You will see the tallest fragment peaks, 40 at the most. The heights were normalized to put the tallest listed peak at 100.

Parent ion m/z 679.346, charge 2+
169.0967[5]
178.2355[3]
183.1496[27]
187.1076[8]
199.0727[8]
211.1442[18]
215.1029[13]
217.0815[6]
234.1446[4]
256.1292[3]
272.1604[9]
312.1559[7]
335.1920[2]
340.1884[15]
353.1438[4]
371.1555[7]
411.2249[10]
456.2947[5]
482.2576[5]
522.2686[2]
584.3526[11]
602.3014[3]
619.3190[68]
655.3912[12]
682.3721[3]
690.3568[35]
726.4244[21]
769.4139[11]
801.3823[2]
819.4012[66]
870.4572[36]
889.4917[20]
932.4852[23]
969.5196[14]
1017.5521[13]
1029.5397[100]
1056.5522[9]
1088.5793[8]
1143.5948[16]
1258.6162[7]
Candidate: VDSSVTSSLFTSK - 99%
Formula: C58H96N14O23 | Theoretical neutral mass: 1356.6773 Da | Protein: Nuclear pore complex protein Nup50-like (LOC113507998, A0A7E5X0P3) | Protein positions: 96-108
Ion assignments:
* 187.11 = a2
* 215.10 = b2
* 234.14 = y2
* 335.19 = y3
* 371.16 = b4-H2O
* 482.26 = y4
* 682.37 = y6
* 769.41 = y7
* 870.46 = y8
* 969.52 = y9
* 1056.55 = y10
* 1143.59 = y11
* 1258.62 = y12

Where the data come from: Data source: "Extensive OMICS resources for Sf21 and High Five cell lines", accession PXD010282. The study covers Spodoptera frugiperda and Trichoplusia ni. Conditions of this sample: strain: High Five; material: cells; extract: tryptic peptides, high pH reversed-phase prefractionated; method: MaxQuant Andromeda peak list, HCD FTMS. Protein digestion was performed with trypsin. Note that fragments of known charge are reported as if singly charged.